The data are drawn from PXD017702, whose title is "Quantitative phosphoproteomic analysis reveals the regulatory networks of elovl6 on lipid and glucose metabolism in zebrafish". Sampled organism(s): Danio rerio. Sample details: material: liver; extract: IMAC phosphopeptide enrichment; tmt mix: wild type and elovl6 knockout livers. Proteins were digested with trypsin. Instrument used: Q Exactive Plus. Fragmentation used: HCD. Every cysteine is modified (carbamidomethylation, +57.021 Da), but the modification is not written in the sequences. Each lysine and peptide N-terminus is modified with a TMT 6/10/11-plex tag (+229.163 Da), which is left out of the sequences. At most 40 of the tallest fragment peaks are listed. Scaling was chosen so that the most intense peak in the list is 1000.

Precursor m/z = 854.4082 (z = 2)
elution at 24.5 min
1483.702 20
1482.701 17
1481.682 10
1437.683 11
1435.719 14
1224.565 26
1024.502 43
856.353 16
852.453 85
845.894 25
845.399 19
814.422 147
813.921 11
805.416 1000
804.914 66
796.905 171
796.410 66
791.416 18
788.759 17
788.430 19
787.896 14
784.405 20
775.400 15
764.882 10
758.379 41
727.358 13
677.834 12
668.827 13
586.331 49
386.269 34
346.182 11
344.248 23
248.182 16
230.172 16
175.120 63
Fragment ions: 175.12 is y1 | 852.45 is y8 | 1024.50 is y10 | 386.27 is b1 | 856.35 is b5 | 1224.57 is y12-H3PO4 | 586.33 is b3-H3PO4 | 758.38 is b5-H3PO4 | 668.83 is b11-H3PO4^2+ | 1435.72 is b12-H3PO4 | 805.42 is prec-H3PO4^2+ | 845.40 is prec-H2O^2+ | 845.89 is prec-NH3^2+
Suggested sequence: RMS[+79.9663]GDYVSSAAVR, probability 0.90
Formula: C65[13C]4H116N20[15N]O25PS | Calculated monoisotopic mass: 1706.8014 Da | Mass error: +0.3 ppm | Intensity explained: 66% | Bonds covered: 4 of 12 | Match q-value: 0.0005 | Protein: Cordon-bleu protein-like 1b (cobll1b, A0A8M6Z2T6) | Protein positions: 864-876 | Precursor neutral mass: 1706.802 Da | Order not fixed by the main ion series: M2-S3, G4-D5, Y6-V12